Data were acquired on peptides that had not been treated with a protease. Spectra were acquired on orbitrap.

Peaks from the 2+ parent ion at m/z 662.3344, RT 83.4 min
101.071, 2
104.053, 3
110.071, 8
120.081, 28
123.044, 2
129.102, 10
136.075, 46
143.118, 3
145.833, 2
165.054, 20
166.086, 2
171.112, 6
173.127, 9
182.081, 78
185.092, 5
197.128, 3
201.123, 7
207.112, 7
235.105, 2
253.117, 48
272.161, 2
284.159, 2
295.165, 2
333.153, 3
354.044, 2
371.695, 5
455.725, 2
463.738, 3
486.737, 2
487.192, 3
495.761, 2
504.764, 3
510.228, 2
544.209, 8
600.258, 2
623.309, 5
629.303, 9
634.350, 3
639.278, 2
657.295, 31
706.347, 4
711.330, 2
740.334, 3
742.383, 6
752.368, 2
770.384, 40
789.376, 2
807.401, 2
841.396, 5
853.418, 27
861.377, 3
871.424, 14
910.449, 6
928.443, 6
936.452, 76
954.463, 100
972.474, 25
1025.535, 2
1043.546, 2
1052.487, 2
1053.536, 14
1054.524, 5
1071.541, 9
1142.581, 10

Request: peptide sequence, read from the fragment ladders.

The precursor at m/z 662.3344, charge 2+, has a neutral mass of 1322.654 Da.

Starting from a proton (1.007), the b series reads from the N-terminus:
b2 235.105: +234.098 = a gap (could be A + Y, or F + S, or H + P, in either order)
b4 487.192: +252.087 = a gap (could be D + H, in either order)
b5 544.209: +57.017 = G
b6 657.295: +113.086 = L/I
b7 770.384: +113.089 = L/I
b8 871.424: +101.040 = T
b9 972.474: +101.050 = T
b10 1071.541: +99.067 = V
b11 1142.581: +71.040 = A
Whole peptide (MH+, less water) minus the last b ion: 163.07 = Y

Partial sequence: [234.098][252.087]GLLTTVAY. L is written for L/I.

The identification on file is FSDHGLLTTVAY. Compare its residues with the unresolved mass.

234.098: FS, 234.100 by calculation
252.087: DH, 252.086 by calculation
The peptide's calculated mass is 1322.651 Da.

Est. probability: 0.99
Matched peaks: 110.071 (imm. H), 120.081 (imm. F), 136.075 (imm. Y), 143.118 (int GL-CO), 171.112 (int GL), 173.127 (int TV-CO), 182.081 (y1), 201.123 (int TV), 207.112 (a2), 235.105 (b2), 253.117 (y2), 272.161 (int TVA), 486.737 (b9++), 487.192 (b4), 544.209 (b5), 629.303 (a6), 639.278 (b6-H2O), 657.295 (b6), 742.383 (a7), 752.368 (b7-H2O), 770.384 (b7), 853.418 (b8-H2O), 871.424 (b8), 954.463 (b9-H2O), 972.474 (b9), 1043.546 (a10), 1053.536 (b10-H2O), 1071.541 (b10), 1142.581 (b11)